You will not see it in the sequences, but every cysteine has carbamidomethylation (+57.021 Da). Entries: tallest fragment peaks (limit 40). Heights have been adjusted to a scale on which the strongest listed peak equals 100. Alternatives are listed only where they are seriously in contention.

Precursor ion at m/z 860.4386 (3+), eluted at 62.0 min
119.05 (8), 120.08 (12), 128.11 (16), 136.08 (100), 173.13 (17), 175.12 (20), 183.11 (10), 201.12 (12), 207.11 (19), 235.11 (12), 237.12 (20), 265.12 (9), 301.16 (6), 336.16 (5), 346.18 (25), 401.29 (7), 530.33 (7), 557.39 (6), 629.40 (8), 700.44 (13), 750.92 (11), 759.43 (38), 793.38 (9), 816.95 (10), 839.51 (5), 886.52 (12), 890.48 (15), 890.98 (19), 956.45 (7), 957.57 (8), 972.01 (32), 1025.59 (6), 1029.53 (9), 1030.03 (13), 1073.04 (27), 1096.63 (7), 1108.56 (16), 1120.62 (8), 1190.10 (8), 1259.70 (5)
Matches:
  VTYASDYFDQLYAWAVELIRR | 99%
PTMs: none
Molecular formula: C121H175N29O34
Calculated mass: 2578.2856 Da
Error: +3.2 ppm
Source protein: Glutamine--tRNA ligase (QARS1, P47897)
Residues: 332-352
Species: Homo sapiens
Neutral mass: 2578.294 Da
Order not shown by the fragments: V1-T2, Q10-E17, L18-R20
Matched peaks:
- imm(F), 120.08
- imm(Y), 136.08
- a2, 173.13
- y1, 175.12
- b2-H2O, 183.11
- b2, 201.12
- internal YA-CO, 207.11
- internal YA, 235.11
- internal TY-CO, 237.12
- internal TY, 265.12
- internal TYA, 336.16
- b3-H2O, 346.18
- y4, 557.39
- y12-NH3^2, 750.92
- y12^2, 759.43
- y13^2, 816.95
- y7-NH3, 839.51
- y14^2, 890.48
- y14^2 iso1, 890.98
- y15^2, 972.01
- y8-NH3, 1025.59
- y16^2, 1029.53
- y16^2 iso1, 1030.03
- y17^2, 1073.04
- y9-NH3, 1096.63
- y18^2, 1108.56
- y19^2, 1190.10
- y10-NH3, 1259.70

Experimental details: Sample species: Homo sapiens. Digested with trypsin. Fragmentation technique: HCD.